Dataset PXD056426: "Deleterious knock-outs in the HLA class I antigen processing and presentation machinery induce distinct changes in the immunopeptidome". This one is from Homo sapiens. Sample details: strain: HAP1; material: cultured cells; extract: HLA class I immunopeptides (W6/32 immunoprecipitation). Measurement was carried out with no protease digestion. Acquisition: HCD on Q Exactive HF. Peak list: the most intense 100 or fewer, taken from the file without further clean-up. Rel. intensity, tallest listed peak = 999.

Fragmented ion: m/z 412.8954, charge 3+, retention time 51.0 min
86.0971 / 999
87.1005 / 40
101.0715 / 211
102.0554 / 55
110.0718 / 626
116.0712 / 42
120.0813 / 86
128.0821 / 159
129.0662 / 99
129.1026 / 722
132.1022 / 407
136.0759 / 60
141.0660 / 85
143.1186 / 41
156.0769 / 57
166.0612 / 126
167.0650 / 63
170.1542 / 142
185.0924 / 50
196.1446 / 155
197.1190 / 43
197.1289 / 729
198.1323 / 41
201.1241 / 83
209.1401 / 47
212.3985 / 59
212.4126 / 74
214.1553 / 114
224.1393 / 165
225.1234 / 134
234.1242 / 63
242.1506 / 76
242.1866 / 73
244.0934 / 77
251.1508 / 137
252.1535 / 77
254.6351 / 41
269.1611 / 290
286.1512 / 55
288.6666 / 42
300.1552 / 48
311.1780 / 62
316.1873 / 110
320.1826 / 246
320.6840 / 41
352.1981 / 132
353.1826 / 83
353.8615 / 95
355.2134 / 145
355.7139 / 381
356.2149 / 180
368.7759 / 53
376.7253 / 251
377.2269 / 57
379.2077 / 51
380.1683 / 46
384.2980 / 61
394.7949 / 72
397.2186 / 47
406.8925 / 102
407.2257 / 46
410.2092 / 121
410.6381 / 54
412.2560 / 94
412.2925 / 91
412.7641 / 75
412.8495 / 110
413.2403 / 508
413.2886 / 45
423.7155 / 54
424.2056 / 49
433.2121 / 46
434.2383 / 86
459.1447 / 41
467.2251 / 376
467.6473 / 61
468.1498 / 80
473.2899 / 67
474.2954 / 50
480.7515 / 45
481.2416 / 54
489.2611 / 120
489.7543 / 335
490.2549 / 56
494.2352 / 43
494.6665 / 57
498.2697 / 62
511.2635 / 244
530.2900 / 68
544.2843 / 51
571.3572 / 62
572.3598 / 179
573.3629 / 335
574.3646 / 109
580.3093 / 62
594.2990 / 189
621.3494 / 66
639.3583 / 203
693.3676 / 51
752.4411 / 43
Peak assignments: 132.1022 y1, 269.1611 y2, 397.2186 y3, 511.2635 y4, 639.3583 y5, 320.1826 y5^2+, 752.4411 y6, 376.7253 y6^2+, 434.2383 y7^2+, 498.2697 y8^2+, 242.1506 b2, 251.1508 y2-H2O, 379.2077 y3-H2O, 494.2352 y4-NH3, 489.2611 y8-H2O^2+, 489.7543 y8-NH3^2+, 224.1393 b2-H2O, 225.1234 b2-NH3, 352.1981 b3-H2O, 353.1826 b3-NH3, 467.2251 b4-H2O, 580.3093 b5-H2O, 544.2843 b9-H2O^2+, 101.0715 a1, 214.1553 a2, 406.8925 prec-H2O^3+, 242.1866 int. LK, 244.0934 int. QD, 380.1683 int. NQH, 86.0971 immonium L/I, 110.0718 immonium H, 87.1005 immonium L/I isotope, 320.6840 y5^2+ isotope, 377.2269 y6^2+ isotope, 407.2257 prec-H2O^3+ isotope, 490.2549 y8-NH3^2+ isotope
Proposed sequence: QLQDLKNQHL
Certainty: 0.99
Also possible: none
Modified residues: none
Precursor error: +1.7 ppm
Share of listed intensity explained: 46%
Bond coverage: 8 of 9
Measured neutral mass: 1235.664 Da
Stretches of unproven order: Q1-L2